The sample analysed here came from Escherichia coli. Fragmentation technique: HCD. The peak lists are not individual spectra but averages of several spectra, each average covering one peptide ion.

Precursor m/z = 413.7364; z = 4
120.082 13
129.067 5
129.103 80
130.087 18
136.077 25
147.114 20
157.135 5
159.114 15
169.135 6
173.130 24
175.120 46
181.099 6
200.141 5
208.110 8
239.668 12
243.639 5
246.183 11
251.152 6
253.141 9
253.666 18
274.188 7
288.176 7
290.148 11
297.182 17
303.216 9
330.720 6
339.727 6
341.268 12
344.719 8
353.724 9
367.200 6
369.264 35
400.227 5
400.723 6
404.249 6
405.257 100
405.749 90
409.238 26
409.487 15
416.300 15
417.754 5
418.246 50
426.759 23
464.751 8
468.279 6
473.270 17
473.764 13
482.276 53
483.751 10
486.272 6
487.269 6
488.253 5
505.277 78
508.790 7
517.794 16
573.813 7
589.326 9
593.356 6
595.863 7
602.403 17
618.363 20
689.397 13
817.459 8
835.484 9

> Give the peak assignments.
175.120 -> y1; 290.148 -> y2; 418.246 -> y3; 505.277 -> y4; 253.141 -> y4++; 618.363 -> y5; 689.397 -> y6; 817.459 -> y7; 573.813 -> y10++; 369.264 -> b3; 253.666 -> b4++; 593.356 -> b5; 297.182 -> b5++; 353.724 -> b6++; 835.484 -> b7; 482.276 -> b8++; 517.794 -> b9++; 400.227 -> y3-H2O; 487.269 -> y4-H2O; 488.253 -> y4-NH3; 400.723 -> y7-NH3++; 464.751 -> y8-H2O++; 120.082 -> b2-NH3++; 288.176 -> b5-H2O++; 344.719 -> b6-H2O++; 473.270 -> b8-H2O++; 508.790 -> b9-H2O++; 341.268 -> a3; 409.487 -> prec-NH3++++; 251.152 -> internal LH; 473.764 -> b8-H2O++ iso1

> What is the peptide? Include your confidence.
RVLHSLEQALSKDR
P(correct): 99%

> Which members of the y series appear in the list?
y1, y2, y3, y4, y5, y6, y7 and y10.

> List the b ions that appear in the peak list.
b3, b4, b5, b6, b7, b8 and b9.

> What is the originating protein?
Ribonuclease G (rng, P0A9J0), residues 359 to 372.

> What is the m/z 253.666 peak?
The ion at m/z 253.666 is b4++, corresponding to the first 4 residues (RVLH), charge 2+.